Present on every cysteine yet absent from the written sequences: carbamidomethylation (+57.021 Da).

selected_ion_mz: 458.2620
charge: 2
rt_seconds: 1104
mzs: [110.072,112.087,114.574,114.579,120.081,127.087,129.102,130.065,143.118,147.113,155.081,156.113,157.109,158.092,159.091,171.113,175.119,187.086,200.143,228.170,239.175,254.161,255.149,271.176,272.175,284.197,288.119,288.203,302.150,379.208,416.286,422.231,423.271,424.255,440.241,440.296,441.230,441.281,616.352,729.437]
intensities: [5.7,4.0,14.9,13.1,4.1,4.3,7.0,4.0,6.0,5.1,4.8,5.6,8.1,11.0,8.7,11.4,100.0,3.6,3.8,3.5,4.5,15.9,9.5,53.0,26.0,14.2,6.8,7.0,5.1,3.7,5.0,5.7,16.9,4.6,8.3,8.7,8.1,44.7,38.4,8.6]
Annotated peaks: 175.119 is y1, 616.352 is y5, 729.437 is y6, 157.109 is y1-H2O, 158.092 is y1-NH3, 272.175 is a2, 112.087 is imm R-NH3, 159.091 is imm W
Likeliest peptide: WIGK[+114.0429]AAR [98%]
Formula: C41H66N14O10 | Calculated mass: 914.5086 Da | Precursor mass error: +0.9 ppm | Share of listed intensity explained: 39% | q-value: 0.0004 | Protein: Spermidine/spermine synthases family (A0A0F7SRE4) | Taxon: Phaffia rhodozyma | Observed mass: 914.509 Da

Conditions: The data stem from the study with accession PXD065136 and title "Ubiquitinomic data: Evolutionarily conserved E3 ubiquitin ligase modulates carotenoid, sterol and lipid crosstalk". Sampled organism(s): Phaffia rhodozyma. Conditions of this sample: strain: CBS 6938; genotype: wild type; material: cells; time: 12 h culture; extract: K-ε-GG ubiquitin remnant peptide enrichment. Peptides were generated by digestion with trypsin. Instrument: Q Exactive HF-X; fragmentation: HCD.